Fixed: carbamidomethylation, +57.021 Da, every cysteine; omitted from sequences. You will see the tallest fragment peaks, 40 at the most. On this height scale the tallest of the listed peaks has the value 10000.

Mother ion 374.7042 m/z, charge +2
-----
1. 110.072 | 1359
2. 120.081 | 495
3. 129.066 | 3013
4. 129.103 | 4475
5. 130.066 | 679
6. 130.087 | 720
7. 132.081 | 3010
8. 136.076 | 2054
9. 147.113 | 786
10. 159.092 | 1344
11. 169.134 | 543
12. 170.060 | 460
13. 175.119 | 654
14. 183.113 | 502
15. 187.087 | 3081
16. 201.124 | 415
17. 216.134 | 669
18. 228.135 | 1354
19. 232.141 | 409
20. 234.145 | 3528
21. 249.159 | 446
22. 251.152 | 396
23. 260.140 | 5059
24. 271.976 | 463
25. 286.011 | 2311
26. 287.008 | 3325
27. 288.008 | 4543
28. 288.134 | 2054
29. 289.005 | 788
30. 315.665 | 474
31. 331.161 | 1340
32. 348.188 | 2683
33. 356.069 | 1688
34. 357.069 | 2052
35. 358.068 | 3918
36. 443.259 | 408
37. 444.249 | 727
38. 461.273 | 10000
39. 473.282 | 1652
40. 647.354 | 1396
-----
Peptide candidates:
1) TWLNSK 0.99
Mods: none
Theoretical neutral mass: 747.3915 Da
Precursor mass error: +3.1 ppm
Explained intensity: 49%
Backbone bonds with an ion: 5 of 5
Taxon: Homo sapiens
Neutral mass: 747.394 Da
Annotated peaks: y1 at 147.113; y2 at 234.145; y3 at 348.188; y4 at 461.273; y5 at 647.354; b2 at 288.134; y1-H2O at 129.103; y1-NH3 at 130.087; y2-H2O at 216.134; y3-NH3 at 331.161; y4-H2O at 443.259; y4-NH3 at 444.249; y5-NH3^2+ at 315.665; a2 at 260.140; int LN at 228.135; imm W at 159.092

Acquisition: Organism of origin: Homo sapiens. Enzyme used for proteolysis: trypsin. Fragmentation = HCD.